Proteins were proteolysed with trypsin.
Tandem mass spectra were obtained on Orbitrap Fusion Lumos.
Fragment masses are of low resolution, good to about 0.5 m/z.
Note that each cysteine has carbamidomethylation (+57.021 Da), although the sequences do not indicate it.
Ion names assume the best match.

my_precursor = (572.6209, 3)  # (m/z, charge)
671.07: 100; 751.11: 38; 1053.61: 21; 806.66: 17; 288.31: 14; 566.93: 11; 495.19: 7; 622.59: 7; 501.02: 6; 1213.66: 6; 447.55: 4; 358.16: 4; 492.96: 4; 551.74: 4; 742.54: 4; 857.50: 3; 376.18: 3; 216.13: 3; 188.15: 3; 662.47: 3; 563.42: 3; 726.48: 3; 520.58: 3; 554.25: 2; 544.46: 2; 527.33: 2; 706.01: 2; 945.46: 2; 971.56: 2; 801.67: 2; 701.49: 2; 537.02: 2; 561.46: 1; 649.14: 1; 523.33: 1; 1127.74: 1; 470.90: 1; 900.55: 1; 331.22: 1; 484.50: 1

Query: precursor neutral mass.
That works out to 1714.841 Da: (m/z − 1.00728) × 3.

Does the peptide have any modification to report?
None.

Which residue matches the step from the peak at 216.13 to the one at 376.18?
The two peaks differ by 160.05; this matches cysteine (C) with carbamidomethylation, residue mass 160.03.

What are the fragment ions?
288.31 -> y2, 544.46 -> y9 2+, 622.59 -> y11 2+, 671.07 -> y12 2+, 751.11 -> y13 2+, 501.02 -> y13 3+, 216.13 -> b2, 376.18 -> b3, 900.55 -> b9, 358.16 -> b3-H2O, 554.25 -> b5-H2O, 188.15 -> a2, 566.93 -> precursor-H2O 3+

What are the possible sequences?
NTCPVGVATQREDLR
ID confidence: very strong, 99%
Could also be: none

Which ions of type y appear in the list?
y2, y9, y11, y12 and y13.